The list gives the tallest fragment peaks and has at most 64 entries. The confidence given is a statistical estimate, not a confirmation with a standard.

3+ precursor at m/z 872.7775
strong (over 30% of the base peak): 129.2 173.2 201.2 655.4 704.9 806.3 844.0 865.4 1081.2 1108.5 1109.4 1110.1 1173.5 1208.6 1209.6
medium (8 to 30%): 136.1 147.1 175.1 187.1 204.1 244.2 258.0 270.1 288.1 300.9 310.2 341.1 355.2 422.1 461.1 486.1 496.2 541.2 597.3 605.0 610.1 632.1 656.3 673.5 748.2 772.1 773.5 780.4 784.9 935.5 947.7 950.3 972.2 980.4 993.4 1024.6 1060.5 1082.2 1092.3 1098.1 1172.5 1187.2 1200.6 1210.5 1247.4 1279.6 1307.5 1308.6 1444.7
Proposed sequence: TVSLGASAKDELHVVEAEGINYEGK
Assignment confidence: confident, 99%
Formula: C113H182N30O41
Calculated monoisotopic mass: 2615.3079 Da
Intensity explained: 52%
Bonds covered: 14 of 24
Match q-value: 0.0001
Neutral mass: 2615.311 Da
Order taken from the database: T1-V2, G5-D10, E11-L12, A17-E18, I20-N21, Y22-E23
Ions assigned:
ion	m/z
y1+	147.1
y2+	204.1
y4+	496.2
y7+	780.4
y9+	980.4
y10+	1109.4
y11+	1208.6
y11++	605.0
y12+	1307.5
y13+	1444.7
y15++	844.0
y21++	1108.5
y23+++	806.3
b2+	201.2
b3+	288.1
b12+	1172.5
b13++	655.4
b14++	704.9
b19++	947.7
b19+++	632.1
y2-NH3+	187.1
b3-H2O+	270.1
a2+	173.2
immonium Y	136.1
y11+ isotope	1209.6
y12+ isotope	1308.6

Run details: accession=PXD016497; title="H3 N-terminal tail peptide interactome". Species: Xenopus laevis. Digestion: trypsin. Instrument = Orbitrap Fusion; fragmentation = HCD. Fragment m/z values are accurate only to about 0.5.